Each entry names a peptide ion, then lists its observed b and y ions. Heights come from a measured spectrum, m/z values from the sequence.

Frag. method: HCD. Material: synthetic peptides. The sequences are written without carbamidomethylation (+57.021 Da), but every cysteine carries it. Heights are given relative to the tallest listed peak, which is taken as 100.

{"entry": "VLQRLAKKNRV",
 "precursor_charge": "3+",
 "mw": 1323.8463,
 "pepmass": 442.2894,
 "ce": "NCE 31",
 "mz": [809.536, 715.457, 681.441, 644.420, 613.396, 610.404, 556.854, 516.325, 497.319, 492.825, 388.230, 322.714, 258.666, 213.160],
 "int": [4.41, 2.94, 5.88, 5.88, 100.00, 2.94, 85.30, 17.65, 2.94, 5.88, 8.83, 4.41, 4.41, 7.35],
 "ann": ["b(7)", "y(6)", "b(6)", "y(5)", "y(10)^2+", "b(5)", "y(9)^2+", "y(4)", "b(4)", "y(8)^2+", "y(3)", "y(5)^2+", "y(4)^2+", "b(2)"]}

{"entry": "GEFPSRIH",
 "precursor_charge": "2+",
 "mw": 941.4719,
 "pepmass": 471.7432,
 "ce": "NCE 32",
 "mz": [787.410, 756.415, 674.326, 609.347, 512.294, 425.262, 378.711, 334.140, 305.177, 269.161, 187.071, 156.077],
 "int": [1.00, 18.01, 3.00, 100.00, 18.99, 2.00, 12.00, 2.00, 43.99, 2.00, 21.00, 11.00],
 "ann": ["b(7)", "y(6)", "b(6)", "y(5)", "y(4)", "y(3)", "y(6)^2+", "b(3)", "y(5)^2+", "y(2)", "b(2)", "y(1)"]}

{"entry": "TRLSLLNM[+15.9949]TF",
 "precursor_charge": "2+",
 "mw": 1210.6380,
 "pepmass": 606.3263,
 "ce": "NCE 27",
 "mz": [1046.566, 954.496, 945.519, 798.483, 754.380, 684.440, 641.296, 571.356, 528.212, 523.787, 473.263, 458.272, 414.169, 399.745, 371.240, 342.724, 267.134, 258.156, 166.086],
 "int": [14.00, 2.00, 50.98, 77.98, 3.00, 100.00, 5.00, 46.00, 17.00, 21.00, 77.00, 14.00, 13.00, 18.99, 7.00, 2.00, 50.00, 10.00, 27.00],
 "ann": ["b(9)", "y(8)", "b(8)", "b(7)", "y(6)", "b(6)", "y(5)", "b(5)", "y(4)", "b(9)^2+", "b(8)^2+", "b(4)", "y(3)", "b(7)^2+", "b(3)", "b(6)^2+", "y(2)", "b(2)", "y(1)"]}

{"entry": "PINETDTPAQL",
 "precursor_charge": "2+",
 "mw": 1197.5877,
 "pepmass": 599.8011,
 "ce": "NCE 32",
 "mz": [939.442, 868.405, 771.352, 670.304, 555.277, 454.230, 428.250, 325.187, 260.160, 211.144, 132.102],
 "int": [28.00, 5.00, 100.00, 36.01, 13.00, 23.00, 29.00, 17.00, 25.00, 14.00, 37.01],
 "ann": ["b(9)", "b(8)", "b(7)", "b(6)", "b(5)", "b(4)", "y(4)", "b(3)", "y(2)", "b(2)", "y(1)"]}

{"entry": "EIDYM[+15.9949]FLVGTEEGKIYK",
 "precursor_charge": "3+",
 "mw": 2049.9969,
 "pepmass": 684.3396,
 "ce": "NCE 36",
 "mz": [1383.752, 1236.683, 1123.599, 1024.531, 967.509, 866.462, 847.429, 737.419, 692.380, 668.260, 618.845, 608.377, 562.303, 551.355, 512.769, 484.258, 433.735, 423.260, 358.161, 310.176, 243.134, 147.113],
 "int": [8.00, 16.00, 50.00, 100.00, 17.00, 25.00, 3.00, 28.00, 6.00, 9.00, 2.00, 36.01, 12.00, 8.00, 15.00, 9.00, 2.00, 20.00, 7.00, 35.01, 9.00, 26.00],
 "ann": ["y(12)", "y(11)", "y(10)", "y(9)", "y(8)", "y(7)", "y(14)^2+", "y(6)", "y(12)^2+", "b(5)", "y(11)^2+", "y(5)", "y(10)^2+", "y(4)", "y(9)^2+", "y(8)^2+", "y(7)^2+", "y(3)", "b(3)", "y(2)", "b(2)", "y(1)"]}

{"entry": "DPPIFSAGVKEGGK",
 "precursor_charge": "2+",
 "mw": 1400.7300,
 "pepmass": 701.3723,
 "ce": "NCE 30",
 "mz": [1189.658, 1092.605, 979.521, 884.451, 832.452, 745.420, 728.361, 674.383, 657.324, 643.859, 617.362, 595.332, 571.298, 570.292, 546.806, 518.293, 490.264, 423.224, 390.198, 310.140, 261.156, 213.087, 204.134, 147.113],
 "int": [32.01, 8.00, 33.01, 2.00, 24.00, 10.00, 2.00, 13.00, 3.00, 100.00, 2.00, 24.00, 2.00, 7.00, 2.00, 9.00, 3.00, 11.00, 6.00, 26.00, 8.00, 22.00, 2.00, 4.00],
 "ann": ["y(12)", "y(11)", "y(10)", "b(9)", "y(9)", "y(8)", "b(7)", "y(7)", "b(6)", "y(13)^2+", "y(6)", "y(12)^2+", "b(11)^2+", "b(5)", "y(11)^2+", "y(5)", "y(10)^2+", "b(4)", "y(4)", "b(3)", "y(3)", "b(2)", "y(2)", "y(1)"]}

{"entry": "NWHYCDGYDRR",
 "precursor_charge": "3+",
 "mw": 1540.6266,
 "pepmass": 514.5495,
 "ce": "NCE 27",
 "mz": [1211.421, 876.309, 714.299, 666.332, 621.259, 601.252, 552.730, 471.198, 438.188, 333.670, 331.220, 301.130, 175.119, 166.114],
 "int": [2.00, 4.00, 4.00, 3.00, 100.00, 1.00, 46.00, 12.00, 7.00, 34.01, 6.00, 8.00, 4.00, 18.01],
 "ann": ["b(9)", "b(6)", "y(10)^2+", "y(5)", "y(9)^2+", "b(4)", "y(8)^2+", "y(7)^2+", "b(3)", "y(5)^2+", "y(2)", "b(2)", "y(1)", "y(2)^2+"]}

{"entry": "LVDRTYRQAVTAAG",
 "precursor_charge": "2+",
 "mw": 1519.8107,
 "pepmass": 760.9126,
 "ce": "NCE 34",
 "mz": [1037.537, 936.490, 904.500, 748.399, 723.397, 704.371, 687.878, 654.836, 652.359, 601.836, 597.323, 552.301, 516.783, 484.288, 452.754, 319.161, 218.114, 213.160, 147.076],
 "int": [15.00, 7.00, 5.00, 7.00, 26.00, 8.00, 15.00, 9.00, 18.01, 13.00, 100.00, 15.00, 9.00, 10.00, 24.00, 6.00, 10.00, 14.00, 15.00],
 "ann": ["y(10)", "y(9)", "b(7)", "b(6)", "b(13)^2+", "y(13)^2+", "b(12)^2+", "y(12)^2+", "b(11)^2+", "b(10)^2+", "y(11)^2+", "b(9)^2+", "b(8)^2+", "b(4)", "b(7)^2+", "y(4)", "y(3)", "b(2)", "y(2)"]}